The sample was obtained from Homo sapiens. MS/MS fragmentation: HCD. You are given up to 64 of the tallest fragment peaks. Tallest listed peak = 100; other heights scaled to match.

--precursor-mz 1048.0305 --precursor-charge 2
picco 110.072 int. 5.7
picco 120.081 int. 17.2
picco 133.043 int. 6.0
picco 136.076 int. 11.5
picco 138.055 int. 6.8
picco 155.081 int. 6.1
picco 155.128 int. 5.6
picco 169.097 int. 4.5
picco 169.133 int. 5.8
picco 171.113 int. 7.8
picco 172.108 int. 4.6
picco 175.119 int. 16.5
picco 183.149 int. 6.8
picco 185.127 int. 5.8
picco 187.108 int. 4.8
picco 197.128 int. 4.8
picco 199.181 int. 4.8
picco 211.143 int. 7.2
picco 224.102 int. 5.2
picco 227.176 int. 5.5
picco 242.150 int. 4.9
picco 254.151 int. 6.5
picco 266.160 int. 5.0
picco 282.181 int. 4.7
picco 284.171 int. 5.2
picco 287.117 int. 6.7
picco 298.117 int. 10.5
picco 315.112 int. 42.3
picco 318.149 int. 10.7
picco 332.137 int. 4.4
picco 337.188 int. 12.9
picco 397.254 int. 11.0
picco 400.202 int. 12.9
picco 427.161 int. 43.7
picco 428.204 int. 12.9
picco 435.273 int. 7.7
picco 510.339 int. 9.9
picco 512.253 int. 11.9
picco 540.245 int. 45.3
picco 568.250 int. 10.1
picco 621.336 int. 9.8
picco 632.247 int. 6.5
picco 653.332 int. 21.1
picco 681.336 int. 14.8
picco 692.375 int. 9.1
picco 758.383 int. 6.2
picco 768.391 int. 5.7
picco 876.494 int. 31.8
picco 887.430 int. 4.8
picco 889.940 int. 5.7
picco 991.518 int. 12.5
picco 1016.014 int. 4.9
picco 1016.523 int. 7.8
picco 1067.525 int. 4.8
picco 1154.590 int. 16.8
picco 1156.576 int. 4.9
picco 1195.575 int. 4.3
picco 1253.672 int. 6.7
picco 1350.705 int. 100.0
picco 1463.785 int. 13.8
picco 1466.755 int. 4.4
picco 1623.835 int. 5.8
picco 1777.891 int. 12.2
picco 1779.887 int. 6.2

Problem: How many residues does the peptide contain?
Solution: The peptide has 19 residues.

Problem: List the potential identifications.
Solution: LGM(ox)PGC(cam)LPVYDALAGEFIR (very high)

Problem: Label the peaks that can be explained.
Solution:
y12	1350.705
int(PGC(cam))	315.112
y8	876.494
immonium F	120.081
y10	1154.590
y1	175.119
b7-CH4SO	681.336
y13	1463.785
y9	991.518
y16	1777.891
immonium Y	136.076
b3	318.149
y5	621.336
y6	692.375
b2	171.113
y3	435.273
y11	1253.672
b3-CH4SO	254.151
b6	632.247
immonium C(cam)	133.043
y14	1623.835
int(LAG)	242.150

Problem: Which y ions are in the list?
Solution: y1, y3, y5, y6, y8, y9, y10, y11, y12, y13, y14 and y16.

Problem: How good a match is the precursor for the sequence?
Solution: m/z calculated: 1048.0212. Resulting error: +8.9 ppm.

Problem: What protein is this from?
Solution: Endoplasmic reticulum resident protein 29 (ERP29, P30040), residues 152 to 170.

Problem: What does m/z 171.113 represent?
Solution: Peak m/z 171.113 -> b2: the first 2 residues (LG), charge 1+.